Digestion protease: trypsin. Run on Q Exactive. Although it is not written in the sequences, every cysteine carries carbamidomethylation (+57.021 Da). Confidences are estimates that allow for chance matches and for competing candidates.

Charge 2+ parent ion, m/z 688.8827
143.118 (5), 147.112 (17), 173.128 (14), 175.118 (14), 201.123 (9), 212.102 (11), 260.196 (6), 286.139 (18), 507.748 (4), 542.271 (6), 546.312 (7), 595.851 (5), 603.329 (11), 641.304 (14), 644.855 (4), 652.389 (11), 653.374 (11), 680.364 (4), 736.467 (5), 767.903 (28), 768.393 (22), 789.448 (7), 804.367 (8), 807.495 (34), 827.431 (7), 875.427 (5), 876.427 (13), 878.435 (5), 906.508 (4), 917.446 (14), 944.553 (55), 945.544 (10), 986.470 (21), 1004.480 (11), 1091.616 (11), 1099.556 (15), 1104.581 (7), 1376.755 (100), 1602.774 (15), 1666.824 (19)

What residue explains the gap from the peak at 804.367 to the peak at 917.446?
Here the gap is 113.079, a match for leucine or isoleucine (L/I) with its residue mass of 113.084.

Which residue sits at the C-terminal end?
Lysine [K].

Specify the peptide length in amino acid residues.
Peptide length = 12 residues.

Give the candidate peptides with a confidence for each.
1. ADVFHAYLSLLK | 99%

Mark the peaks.
1376.755 -> parent | 944.553 -> y8 | 807.495 -> y7 | 986.470 -> b9-H2O | 286.139 -> b3 | 147.112 -> y1 | 1099.556 -> b10-H2O | 641.304 -> b6 | 917.446 -> b8 | 173.128 -> int. LS-CO | 1091.616 -> y9 | 1004.480 -> b9 | 653.374 -> y11++ | 201.123 -> int. LS | 804.367 -> b7 | 546.312 -> y9++ | 260.196 -> y2 | 595.851 -> y10++ | 736.467 -> y6 | 644.855 -> y11-NH3++ | 680.364 -> parent-NH3++

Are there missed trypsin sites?
No site was missed.

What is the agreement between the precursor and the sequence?
That is an error of +0.6 ppm, since the calculated m/z is 688.8823.

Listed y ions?
y1, y2, y6, y7, y8, y9, y10 and y11.